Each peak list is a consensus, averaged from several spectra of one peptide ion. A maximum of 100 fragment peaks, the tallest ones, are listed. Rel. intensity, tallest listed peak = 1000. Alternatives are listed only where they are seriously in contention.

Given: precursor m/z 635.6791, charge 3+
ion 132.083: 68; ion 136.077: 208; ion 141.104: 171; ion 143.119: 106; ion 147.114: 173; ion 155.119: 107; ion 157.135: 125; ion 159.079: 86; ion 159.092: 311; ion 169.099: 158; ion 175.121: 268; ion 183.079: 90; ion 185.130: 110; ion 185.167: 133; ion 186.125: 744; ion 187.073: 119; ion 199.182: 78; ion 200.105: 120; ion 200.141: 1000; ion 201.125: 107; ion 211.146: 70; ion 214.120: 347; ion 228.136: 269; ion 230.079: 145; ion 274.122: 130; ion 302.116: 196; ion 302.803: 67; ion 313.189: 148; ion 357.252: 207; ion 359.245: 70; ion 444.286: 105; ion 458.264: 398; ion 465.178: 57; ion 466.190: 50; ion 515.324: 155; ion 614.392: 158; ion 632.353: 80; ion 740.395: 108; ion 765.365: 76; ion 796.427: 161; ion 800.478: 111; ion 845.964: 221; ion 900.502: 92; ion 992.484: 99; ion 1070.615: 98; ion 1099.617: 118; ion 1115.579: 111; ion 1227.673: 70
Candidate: [Carbamidomethyl]-GLIAEHQGELWVASPLK
Match probability: 95%
Modifications: carbamidomethylation on the N-terminus
Protein match: Nitrite reductase (NADH) small subunit (nirD, P0A9I8)
Residues: 57-73
Species: Escherichia coli
Stretches of unproven order: G1-L2, I3-H6, G8-E9, P15-L16
Peak assignments:
- y(1), 147.114
- y(3), 357.252
- y(4), 444.286
- y(5), 515.324
- y(6), 614.392
- y(7), 800.478
- y(10), 1099.617
- y(11), 1227.673
- b(2), 228.136
- b(9), 992.484
- a(2), 200.141
- immonium W, 159.092

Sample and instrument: In terms of species, the sample is from Escherichia coli. Fragmentation method: HCD.